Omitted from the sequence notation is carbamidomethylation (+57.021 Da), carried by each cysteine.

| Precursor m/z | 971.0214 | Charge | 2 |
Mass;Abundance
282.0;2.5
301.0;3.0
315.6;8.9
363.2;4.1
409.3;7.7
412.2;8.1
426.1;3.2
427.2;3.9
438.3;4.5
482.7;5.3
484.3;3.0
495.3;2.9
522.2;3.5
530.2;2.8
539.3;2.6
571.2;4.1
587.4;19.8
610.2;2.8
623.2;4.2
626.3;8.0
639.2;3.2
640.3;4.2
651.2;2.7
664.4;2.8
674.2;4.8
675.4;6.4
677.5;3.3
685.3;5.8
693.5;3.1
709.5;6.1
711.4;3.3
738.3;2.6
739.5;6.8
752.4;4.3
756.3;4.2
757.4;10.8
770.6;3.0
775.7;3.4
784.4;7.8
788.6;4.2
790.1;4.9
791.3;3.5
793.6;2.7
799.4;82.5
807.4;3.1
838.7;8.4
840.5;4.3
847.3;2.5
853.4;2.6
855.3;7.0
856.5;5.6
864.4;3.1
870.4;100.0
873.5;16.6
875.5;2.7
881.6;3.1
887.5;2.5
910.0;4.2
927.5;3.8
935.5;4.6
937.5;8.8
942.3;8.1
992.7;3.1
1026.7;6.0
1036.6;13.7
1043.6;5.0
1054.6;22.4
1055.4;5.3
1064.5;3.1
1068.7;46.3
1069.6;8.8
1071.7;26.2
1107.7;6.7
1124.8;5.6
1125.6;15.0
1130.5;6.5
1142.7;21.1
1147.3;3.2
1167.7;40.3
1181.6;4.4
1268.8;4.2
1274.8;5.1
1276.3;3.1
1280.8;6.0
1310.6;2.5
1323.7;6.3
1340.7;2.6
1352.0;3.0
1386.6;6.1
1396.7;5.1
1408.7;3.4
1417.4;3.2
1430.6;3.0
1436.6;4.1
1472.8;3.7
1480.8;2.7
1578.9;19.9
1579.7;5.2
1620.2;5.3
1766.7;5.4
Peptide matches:
1) NFTPSNLVVVAPDAGAVNR (near certain, 99%)
Modifications: none
Chemical formula: C85H137N25O27
Bond coverage: 8 of 18
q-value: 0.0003
Measured neutral mass: 1940.028 Da
Fragment annotation: y6 at 587.4, y8 at 799.4, y9 at 870.4, y11 at 1068.7, y12 at 1167.7, y13 at 1280.8, y16 at 1578.9, y17++ at 840.5, b3 at 363.2, b8 at 873.5, b10 at 1071.7, b11 at 1142.7, b5-NH3 at 530.2, b7-NH3 at 757.4, b10-NH3 at 1054.6, b11-NH3 at 1125.6, b14-NH3 at 1408.7, b10-NH3 13C at 1055.4, y11 13C at 1069.6, y16 13C at 1579.7

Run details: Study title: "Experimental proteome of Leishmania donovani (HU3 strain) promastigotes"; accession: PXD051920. In terms of species, the sample is from Leishmania donovani. Recorded for this sample: strain: HU3; material: promastigote cells; time: mid-logarithmic growth phase; medium: RPMI with 10% fetal bovine serum and hemin. Digestion protease: trypsin. Data acquired on LTQ Orbitrap Velos. MS2 resolution: low (0.5 m/z tolerance).